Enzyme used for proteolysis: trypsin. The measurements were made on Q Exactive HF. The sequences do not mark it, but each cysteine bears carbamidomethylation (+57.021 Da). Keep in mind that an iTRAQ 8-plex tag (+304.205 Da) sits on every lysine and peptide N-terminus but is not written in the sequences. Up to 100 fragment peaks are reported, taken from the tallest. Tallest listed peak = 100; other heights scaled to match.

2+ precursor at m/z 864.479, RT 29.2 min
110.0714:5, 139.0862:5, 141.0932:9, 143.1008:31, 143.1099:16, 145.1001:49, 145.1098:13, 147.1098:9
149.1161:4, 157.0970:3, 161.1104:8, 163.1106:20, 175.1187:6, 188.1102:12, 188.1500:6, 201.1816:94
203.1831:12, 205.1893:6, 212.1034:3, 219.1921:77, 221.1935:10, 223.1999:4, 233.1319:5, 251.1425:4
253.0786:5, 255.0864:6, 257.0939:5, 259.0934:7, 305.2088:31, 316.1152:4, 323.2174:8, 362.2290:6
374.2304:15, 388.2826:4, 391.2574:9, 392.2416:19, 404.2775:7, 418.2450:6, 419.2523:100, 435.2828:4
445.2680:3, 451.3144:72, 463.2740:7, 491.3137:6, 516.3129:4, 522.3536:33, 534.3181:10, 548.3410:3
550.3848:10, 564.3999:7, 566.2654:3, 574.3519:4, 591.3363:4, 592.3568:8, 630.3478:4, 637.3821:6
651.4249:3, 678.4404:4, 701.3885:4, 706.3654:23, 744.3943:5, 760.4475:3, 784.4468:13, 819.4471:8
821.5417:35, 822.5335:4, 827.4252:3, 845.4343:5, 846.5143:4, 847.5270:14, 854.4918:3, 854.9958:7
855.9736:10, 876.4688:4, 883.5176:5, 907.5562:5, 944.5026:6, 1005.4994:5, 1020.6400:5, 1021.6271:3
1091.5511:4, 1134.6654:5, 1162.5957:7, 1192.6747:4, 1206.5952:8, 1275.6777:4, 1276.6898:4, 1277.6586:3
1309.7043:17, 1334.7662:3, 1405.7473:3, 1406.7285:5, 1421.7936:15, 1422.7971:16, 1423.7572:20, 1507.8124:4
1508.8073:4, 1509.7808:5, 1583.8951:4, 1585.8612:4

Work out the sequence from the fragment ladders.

Precursor (2+) at m/z 864.479: neutral mass 1726.943 Da.

y-ion ladder, read starting at the C-terminus, from H2O plus a proton (19.018):
y1 451.3144: +432.2966 = K(+304.21)
y2 522.3536: +71.0392 = A
y3 637.3821: +115.0285 = D
y4 784.4468: +147.0647 = F
y5 883.5176: +99.0708 = V
y? 1309.7043: +426.1867 = a gap of unknown composition
Step from the last y ion to MH+: 418.25 = N with the terminal +304.21

Series: b; read from: N-terminus; start: a proton (1.007):
b1 419.2523: +418.2450 = N with the terminal +304.21
b2 516.3129: +97.0606 = P
b3 630.3478: +114.0349 = N
b4 744.3943: +114.0465 = N
b5 845.4343: +101.0400 = T
b6 944.5026: +99.0683 = V
b8 1206.5952: +262.0926 = tentatively D + F, or M + M, order unknown
(MH+ - H2O) less the final b ion: 503.34 = tentatively A + K(+304.21), order unknown

matched_peptide = NPNNTVFDAK; calculated_mass = 1726.946 Da.

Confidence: very strong
Matched peaks:
| m/z | ion |
|---|---|
| 419.2523 | b1 |
| 451.3144 | y1 |
| 522.3536 | y2 |
| 305.2088 | tag ion |
| 1309.7043 | y9 |
| 784.4468 | y4 |
| 855.9736 | p-NH3++ |
| 391.2574 | a1 |
| 1206.5952 | b8 |
| 637.3821 | y3 |
| 944.5026 | b6 |
| 845.4343 | b5 |
| 883.5176 | y5 |
| 744.3943 | b4 |
| 516.3129 | b2 |
| 630.3478 | b3 |
| 1277.6586 | b9 |
| 827.4252 | b5-H2O |